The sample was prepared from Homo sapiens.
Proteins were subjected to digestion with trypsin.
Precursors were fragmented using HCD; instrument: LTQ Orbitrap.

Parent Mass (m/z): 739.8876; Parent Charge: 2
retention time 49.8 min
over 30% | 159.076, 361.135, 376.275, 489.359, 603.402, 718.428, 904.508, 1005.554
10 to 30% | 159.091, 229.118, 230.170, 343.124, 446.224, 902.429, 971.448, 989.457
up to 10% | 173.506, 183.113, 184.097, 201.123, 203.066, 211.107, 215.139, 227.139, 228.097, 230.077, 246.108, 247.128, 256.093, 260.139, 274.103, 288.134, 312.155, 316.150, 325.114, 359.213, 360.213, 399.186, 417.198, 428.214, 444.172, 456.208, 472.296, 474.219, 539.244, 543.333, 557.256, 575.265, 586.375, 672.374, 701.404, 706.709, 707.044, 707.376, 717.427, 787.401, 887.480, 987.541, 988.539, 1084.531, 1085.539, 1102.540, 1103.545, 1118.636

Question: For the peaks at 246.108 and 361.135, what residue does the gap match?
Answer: Delta = 115.027; match: aspartate (D) (residue mass 115.027).

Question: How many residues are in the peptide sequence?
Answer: 11 residues.

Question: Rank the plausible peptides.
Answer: SASDLTWDNLK[TMT6plex], almost certain

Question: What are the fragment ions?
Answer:
m/z 159.076: b2
m/z 159.091: imm(W)
m/z 201.123: internal-DL-CO
m/z 203.066: internal-SD
m/z 215.139: internal-LT
m/z 228.097: b3-H2O
m/z 229.118: internal-DL
m/z 230.077: internal-DN
m/z 230.170: intact tag
m/z 246.108: b3
m/z 256.093: internal-ASD-H2O
m/z 260.139: internal-TW-CO
m/z 274.103: internal-ASD
m/z 288.134: internal-TW
m/z 316.150: internal-SDL
m/z 343.124: b4-H2O
m/z 361.135: b4
m/z 376.275: y1
m/z 417.198: internal-SDLT
m/z 446.224: a5
m/z 456.208: b5-H2O
m/z 474.219: b5
m/z 489.359: y2
m/z 557.256: b6-H2O
m/z 575.265: b6
m/z 586.375: y3-NH3
m/z 603.402: y3
m/z 701.404: y4-NH3
m/z 718.428: y4
m/z 887.480: y5-NH3
m/z 904.508: y5
m/z 987.541: y6-H2O
m/z 1005.554: y6
m/z 1118.636: y7

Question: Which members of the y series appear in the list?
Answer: y1, y2, y3, y4, y5, y6 and y7.

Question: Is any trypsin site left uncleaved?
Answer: Zero.

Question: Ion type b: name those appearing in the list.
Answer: b2, b3, b4, b5 and b6.

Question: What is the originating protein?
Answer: Serotransferrin (TF, P02787), residues 454 to 464.